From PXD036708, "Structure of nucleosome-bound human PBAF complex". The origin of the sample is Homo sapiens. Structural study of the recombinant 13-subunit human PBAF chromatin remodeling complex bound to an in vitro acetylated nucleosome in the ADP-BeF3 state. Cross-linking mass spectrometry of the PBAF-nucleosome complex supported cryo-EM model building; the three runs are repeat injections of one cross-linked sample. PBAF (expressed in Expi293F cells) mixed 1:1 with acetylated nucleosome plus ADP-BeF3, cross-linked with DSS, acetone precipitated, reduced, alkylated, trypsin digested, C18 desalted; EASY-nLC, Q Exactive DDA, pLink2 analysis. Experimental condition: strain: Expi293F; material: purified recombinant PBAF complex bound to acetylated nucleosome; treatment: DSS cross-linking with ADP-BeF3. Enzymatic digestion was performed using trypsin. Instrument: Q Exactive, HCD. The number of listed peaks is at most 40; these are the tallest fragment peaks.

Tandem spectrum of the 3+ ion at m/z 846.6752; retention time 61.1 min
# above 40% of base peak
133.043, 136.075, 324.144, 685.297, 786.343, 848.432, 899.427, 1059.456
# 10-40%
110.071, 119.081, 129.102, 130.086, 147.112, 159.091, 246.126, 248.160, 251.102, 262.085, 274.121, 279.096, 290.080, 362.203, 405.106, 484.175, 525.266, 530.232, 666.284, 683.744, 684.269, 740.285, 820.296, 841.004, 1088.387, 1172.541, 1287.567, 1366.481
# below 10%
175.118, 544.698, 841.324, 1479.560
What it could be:
  WHC[Carbamidomethyl]TVC[Carbamidomethyl]EDYDLC[Carbamidomethyl]ITC[Carbamidomethyl]YNTK [almost certain]
Mods: carbamidomethylation on C3, carbamidomethylation on C6, carbamidomethylation on C12 and carbamidomethylation on C15
Precursor mass error: -3.2 ppm
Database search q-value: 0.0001
Fragment annotation: 147.112 y1 +K, 248.160 y2 +T, 362.203 y3 +N, 525.266 y4 +Y, 685.297 y5 +C[Carbamidomethyl], 786.343 y6 +T, 899.427 y7 +I, 1059.456 y8 +C[Carbamidomethyl], 530.232 y8 2+, 1172.541 y9 +L, 1287.567 y10 +D, 324.144 b2 +WH, 484.175 b3 +C[Carbamidomethyl], 1088.387 b8, 544.698 b8 2+, 1366.481 b10 +YD, 683.744 b10 2+, 1479.560 b11 +L, 740.285 b11 2+, 820.296 b12 2+ +C[Carbamidomethyl], 129.102 y1-H2O, 130.086 y1-NH3, 666.284 b5-H2O, 841.004 p-NH3 3+, 246.126 int(LC[Carbamidomethyl]-CO), 251.102 int(DY-CO), 262.085 int(C[Carbamidomethyl]T), 274.121 int(LC[Carbamidomethyl]), 279.096 int(DY), 290.080 int(C[Carbamidomethyl]E), 405.106 int(C[Carbamidomethyl]ED), 110.071 imm. H, 133.043 imm. C(cam), 136.075 imm. Y, 159.091 imm. W